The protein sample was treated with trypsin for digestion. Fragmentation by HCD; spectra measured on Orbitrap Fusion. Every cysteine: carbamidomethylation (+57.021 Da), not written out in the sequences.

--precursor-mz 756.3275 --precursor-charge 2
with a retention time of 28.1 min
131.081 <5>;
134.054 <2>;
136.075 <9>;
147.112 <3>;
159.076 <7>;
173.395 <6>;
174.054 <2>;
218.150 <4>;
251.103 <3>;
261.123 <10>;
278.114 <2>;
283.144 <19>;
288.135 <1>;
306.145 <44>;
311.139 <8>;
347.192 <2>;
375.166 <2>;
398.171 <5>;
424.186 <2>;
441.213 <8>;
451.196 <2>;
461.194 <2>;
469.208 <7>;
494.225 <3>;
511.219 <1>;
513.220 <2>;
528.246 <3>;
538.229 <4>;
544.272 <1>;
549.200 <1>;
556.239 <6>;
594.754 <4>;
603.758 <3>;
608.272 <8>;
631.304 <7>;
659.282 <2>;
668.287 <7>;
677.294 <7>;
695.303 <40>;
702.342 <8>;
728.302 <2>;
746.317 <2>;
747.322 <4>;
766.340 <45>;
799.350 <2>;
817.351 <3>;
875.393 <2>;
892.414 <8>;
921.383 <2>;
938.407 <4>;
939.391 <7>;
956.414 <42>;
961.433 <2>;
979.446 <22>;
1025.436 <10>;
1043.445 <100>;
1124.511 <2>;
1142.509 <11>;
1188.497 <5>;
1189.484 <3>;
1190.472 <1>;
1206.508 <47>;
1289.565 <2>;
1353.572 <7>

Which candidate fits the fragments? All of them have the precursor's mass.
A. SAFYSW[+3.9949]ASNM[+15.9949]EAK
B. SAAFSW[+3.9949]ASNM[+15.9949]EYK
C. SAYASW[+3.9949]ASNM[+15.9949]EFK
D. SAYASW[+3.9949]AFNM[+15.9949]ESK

SAFYSW[+3.9949]ASNM[+15.9949]EAK, labeled A.

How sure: fairly confident, 90%
Fragment ions:
y1 147.112
y2 218.150
y3 347.192
y4 494.225
y5 608.272
y6 695.303
y7 766.340
y8 956.414
y9 1043.445
y10 1206.508
y10++ 603.758
y11 1353.572
y11++ 677.294
b2 159.076
b3 306.145
b4 469.208
b5 556.239
b6 746.317
b7 817.351
y5-CH4SO 544.272
y6-CH4SO 631.304
y7-CH4SO 702.342
y8-CH4SO 892.414
y8-H2O 938.407
y8-NH3 939.391
y9-CH4SO 979.446
y9-H2O 1025.436
y9-H2O++ 513.220
y10-CH4SO 1142.509
y10-H2O 1188.497
y10-NH3 1189.484
y10-H2O++ 594.754
y11-H2O++ 668.287
b3-H2O 288.135
b4-H2O 451.196
b5-H2O 538.229
b6-H2O 728.302
a2 131.081
a4 441.213
a5 528.246
prec-H2O++ 747.322
int YS 251.103
int SW[+3.9949] 278.114
int FY-CO 283.144
int FY 311.139
int FYS 398.171
imm. Y 136.075